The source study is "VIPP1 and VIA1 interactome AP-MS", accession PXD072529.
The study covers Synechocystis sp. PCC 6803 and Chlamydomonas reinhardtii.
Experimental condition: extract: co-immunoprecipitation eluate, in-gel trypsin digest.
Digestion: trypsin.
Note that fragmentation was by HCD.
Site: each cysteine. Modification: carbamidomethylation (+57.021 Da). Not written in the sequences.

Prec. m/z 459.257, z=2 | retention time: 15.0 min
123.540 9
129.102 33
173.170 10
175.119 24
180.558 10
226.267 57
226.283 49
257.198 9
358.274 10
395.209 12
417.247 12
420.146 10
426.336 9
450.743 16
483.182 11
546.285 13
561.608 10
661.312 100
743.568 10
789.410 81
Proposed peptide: KKDEIER
Match confidence: near certain
Chemical formula: C38H68N12O14
Backbone bonds with an ion: 5 of 6
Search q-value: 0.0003
From protein: Small ribosomal subunit protein uS7 domain-containing protein (CHLRE_06g290950v5, A0A2K3DQA6)
Species: Chlamydomonas reinhardtii
Observed mass: 916.499 Da
Order not fixed by the main ion series: I5-E6
Fragment matches: 175.119 (y1) | 417.247 (y3) | 546.285 (y4) | 661.312 (y5) | 789.410 (y6) | 395.209 (y6(2+)) | 257.198 (b2) | 450.743 (p-17(2+))